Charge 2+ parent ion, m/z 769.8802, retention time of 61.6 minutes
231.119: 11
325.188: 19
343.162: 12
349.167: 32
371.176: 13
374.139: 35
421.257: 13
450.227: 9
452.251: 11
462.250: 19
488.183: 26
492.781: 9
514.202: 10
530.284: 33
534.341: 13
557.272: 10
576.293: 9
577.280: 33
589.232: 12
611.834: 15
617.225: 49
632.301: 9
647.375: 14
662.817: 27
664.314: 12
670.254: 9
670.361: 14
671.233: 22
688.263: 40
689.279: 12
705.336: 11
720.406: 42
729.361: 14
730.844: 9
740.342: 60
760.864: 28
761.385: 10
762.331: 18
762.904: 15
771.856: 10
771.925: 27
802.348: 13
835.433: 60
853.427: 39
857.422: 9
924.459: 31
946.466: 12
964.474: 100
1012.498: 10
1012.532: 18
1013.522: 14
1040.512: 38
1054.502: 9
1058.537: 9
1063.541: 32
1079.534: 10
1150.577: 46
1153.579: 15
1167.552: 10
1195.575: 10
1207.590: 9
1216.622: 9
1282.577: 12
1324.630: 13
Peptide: LTC(+71.04)SVEDGELVFR
Posterior probability: 0.99
Mods: propionamide on C3 | Molecular formula: C66H107N17O23S | Bonds covered: 8 of 12 | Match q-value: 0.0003 | Protein: Phytanoyl-CoA hydroxylase-interacting protein (PHYHIP, Q92561) | Position in protein: 265-277 | Observed mass: 1537.746 Da
Peak identities: y3 = 421.257, y4 = 534.341, y6 = 720.406, y7 = 835.433, y8 = 964.474, y9 = 1063.541, y10 = 1150.577, y11 = 1324.630, y11++ = 662.817, y8-H2O = 946.466, b3-H2O = 371.176, b5-H2O = 557.272

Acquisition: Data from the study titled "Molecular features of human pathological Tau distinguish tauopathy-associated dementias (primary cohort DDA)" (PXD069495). The sample was sourced from Homo sapiens. Recorded for this sample: material: cerebral cortex; clinical group: chronic traumatic encephalopathy; extract: sarkosyl-insoluble fraction. The protease used was trypsin. Tandem mass spectra were obtained on timsTOF Pro.